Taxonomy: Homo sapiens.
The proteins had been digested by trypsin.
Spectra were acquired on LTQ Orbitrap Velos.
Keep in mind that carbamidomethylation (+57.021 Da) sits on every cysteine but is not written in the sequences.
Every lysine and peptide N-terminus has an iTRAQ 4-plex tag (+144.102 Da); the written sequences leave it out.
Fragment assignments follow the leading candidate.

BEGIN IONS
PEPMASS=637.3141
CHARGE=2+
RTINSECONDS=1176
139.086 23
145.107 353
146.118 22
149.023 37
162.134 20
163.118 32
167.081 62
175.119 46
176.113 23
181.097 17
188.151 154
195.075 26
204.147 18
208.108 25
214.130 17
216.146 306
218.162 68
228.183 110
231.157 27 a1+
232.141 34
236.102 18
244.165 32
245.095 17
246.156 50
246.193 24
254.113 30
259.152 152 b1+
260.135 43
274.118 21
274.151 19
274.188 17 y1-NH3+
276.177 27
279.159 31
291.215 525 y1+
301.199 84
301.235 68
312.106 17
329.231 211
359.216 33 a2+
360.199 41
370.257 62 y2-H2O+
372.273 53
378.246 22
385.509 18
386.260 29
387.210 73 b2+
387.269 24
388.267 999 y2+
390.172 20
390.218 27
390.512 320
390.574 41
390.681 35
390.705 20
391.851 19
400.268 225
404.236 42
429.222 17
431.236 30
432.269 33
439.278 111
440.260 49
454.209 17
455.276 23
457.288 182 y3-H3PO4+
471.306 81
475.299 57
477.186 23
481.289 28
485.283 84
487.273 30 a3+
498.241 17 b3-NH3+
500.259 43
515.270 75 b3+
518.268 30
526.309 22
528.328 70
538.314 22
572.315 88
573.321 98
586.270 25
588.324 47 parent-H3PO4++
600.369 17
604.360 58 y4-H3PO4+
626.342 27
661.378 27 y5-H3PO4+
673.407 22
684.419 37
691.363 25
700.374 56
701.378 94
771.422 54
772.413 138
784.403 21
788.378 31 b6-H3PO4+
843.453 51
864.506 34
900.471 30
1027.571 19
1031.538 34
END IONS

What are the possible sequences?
{"NQQGFS(+79.97)PK": "99%"}